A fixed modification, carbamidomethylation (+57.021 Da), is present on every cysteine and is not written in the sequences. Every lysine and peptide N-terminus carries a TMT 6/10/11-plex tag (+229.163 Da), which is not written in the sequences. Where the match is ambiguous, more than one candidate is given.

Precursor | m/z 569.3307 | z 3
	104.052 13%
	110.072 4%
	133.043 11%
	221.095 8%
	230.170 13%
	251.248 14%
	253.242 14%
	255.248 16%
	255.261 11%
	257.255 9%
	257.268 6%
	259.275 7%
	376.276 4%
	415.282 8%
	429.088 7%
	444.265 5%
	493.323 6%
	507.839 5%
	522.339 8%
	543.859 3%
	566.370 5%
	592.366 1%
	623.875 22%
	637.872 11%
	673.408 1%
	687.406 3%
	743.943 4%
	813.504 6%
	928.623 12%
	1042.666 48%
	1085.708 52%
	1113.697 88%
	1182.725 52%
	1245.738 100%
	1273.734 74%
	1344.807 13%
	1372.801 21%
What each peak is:
104.052	imm M
133.043	imm C(cam)
221.095	y2
230.170	whole tag
415.282	b3(2+)
493.323	b5(2+)
928.623	b4
1042.666	b6
1085.708	a7
1113.697	b7
1245.738	a8
1273.734	b8
1344.807	a9
1372.801	b9
Call: IKEVGGACVLMA, high
Molecular formula: C69[13C]8H134N16[15N]2O20S2
Theoretical neutral mass: 1704.9672 Da
Mass error: +1.8 ppm
Backbone bonds with an ion: 8 of 11
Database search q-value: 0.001
Measured neutral mass: 1704.970 Da
Order not fixed by the main ion series: I1-E3, M11-A12

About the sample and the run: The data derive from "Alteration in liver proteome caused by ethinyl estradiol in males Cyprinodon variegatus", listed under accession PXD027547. Derived from Cyprinodon variegatus. Conditions of this sample: run type: fraction series; material: liver; sex: male; TMT mix: 5 ethinyl estradiol 100 ng/L pools and 5 solvent control (DMSO) pools; time: 7 days exposure. Protease for the digest: trypsin. MS/MS acquired on LTQ Orbitrap Elite.